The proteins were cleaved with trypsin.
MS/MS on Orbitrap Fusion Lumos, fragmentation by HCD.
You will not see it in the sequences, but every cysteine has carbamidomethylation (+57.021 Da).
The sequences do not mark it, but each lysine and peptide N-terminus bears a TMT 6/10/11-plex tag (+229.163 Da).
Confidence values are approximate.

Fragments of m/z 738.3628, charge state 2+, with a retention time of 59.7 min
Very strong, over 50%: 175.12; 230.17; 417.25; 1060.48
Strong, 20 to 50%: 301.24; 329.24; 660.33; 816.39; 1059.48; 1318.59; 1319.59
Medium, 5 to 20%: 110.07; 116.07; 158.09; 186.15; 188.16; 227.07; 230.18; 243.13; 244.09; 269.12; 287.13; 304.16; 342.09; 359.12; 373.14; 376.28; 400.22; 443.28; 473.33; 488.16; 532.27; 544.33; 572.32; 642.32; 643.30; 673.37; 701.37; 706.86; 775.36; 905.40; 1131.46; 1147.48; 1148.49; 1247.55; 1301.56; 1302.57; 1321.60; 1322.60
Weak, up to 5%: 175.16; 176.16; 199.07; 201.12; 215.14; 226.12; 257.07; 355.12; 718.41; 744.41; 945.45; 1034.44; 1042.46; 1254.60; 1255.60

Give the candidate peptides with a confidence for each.
  VNEEDQDIER: near certain

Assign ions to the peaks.
cleaved tag: 230.17
y1: 175.12
y3: 417.25
y5: 660.33
b5: 816.39
a1: 301.24
b7: 1059.48
b1: 329.24
internal NE: 244.09
b4: 701.37
b2: 443.28
b3: 572.32
y2: 304.16
y2-NH3: 287.13
a3: 544.33
y1-NH3: 158.09
internal NEE: 373.14
internal NEED: 488.16
y6: 775.36
internal DQD: 359.12
a4: 673.37
y5-NH3: 643.30
internal IE: 243.13
y4: 532.27
y9: 1147.48
y3-NH3: 400.22
y5-H2O: 642.32
internal NEE-H2O: 355.12
internal IE-CO: 215.14

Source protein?
ATP-binding cassette sub-family B member 6 (A0A4X1UGV2), residues 217 to 226 (shared; other genes: 5).

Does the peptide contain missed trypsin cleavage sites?
No missed sites.